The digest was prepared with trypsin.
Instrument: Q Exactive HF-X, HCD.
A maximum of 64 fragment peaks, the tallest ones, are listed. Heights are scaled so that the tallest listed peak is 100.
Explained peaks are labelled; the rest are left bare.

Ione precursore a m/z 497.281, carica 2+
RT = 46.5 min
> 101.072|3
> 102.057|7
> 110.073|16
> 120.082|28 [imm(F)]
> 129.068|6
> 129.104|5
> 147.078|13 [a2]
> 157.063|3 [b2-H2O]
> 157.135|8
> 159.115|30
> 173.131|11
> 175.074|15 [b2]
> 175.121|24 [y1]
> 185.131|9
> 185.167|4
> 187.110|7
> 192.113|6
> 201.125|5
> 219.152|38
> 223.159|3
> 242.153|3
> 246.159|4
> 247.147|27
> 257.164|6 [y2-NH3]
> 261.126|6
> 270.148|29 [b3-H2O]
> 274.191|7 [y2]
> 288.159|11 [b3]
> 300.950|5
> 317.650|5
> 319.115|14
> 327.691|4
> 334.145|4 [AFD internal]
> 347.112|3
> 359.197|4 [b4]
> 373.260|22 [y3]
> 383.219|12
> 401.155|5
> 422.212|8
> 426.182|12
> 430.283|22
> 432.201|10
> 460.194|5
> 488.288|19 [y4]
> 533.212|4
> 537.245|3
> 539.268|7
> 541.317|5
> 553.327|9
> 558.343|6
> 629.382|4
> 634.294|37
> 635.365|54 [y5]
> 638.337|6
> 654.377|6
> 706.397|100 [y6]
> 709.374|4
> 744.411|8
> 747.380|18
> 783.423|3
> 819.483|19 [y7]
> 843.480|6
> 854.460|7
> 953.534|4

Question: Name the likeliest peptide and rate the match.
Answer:
- SSIAFDVVR [90%]

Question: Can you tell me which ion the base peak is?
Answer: The signal at m/z 706.397 corresponds to y6, namely the last 6 residues (AFDVVR), charge 1+.